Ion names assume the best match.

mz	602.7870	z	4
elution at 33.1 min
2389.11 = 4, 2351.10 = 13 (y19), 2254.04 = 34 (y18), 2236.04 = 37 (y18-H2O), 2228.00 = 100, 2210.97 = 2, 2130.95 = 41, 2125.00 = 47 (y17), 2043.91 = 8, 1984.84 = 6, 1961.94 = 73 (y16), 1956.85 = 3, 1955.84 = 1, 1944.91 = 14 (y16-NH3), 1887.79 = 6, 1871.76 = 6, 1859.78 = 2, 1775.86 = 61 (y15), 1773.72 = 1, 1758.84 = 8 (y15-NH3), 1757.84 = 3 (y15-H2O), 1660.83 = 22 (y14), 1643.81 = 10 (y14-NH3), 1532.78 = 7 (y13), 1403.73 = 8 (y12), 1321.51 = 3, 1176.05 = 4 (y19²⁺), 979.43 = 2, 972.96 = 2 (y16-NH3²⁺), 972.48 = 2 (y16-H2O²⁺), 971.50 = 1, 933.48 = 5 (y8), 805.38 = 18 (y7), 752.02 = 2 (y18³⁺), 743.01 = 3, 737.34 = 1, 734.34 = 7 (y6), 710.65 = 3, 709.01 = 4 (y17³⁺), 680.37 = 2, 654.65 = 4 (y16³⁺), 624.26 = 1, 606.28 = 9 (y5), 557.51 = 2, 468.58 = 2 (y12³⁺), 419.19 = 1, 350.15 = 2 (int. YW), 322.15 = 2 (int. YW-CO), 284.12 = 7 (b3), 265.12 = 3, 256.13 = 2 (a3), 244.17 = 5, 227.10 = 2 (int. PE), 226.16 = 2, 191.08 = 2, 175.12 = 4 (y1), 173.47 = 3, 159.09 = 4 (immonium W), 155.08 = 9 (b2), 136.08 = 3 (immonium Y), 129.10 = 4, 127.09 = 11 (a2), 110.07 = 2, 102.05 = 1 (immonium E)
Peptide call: GPEYWDQETRNVKAQSQTDR (almost certain)
PTMs: none; Formula: C101H154N32O37; Explained intensity: 67%; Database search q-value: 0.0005; Species: Homo sapiens; Order not shown by the fragments: T9-V12, S16-D19

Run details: This sample is of Homo sapiens origin. Experimental condition: material: B lymphoblastoid cells (EBV-transformed), HLA-DQ8 immunopurified peptides; extract: anti-HLA-DQ immunoaffinity, acid elution. The peptides were not produced by a protease digestion step. Analysis was carried out on Orbitrap Fusion.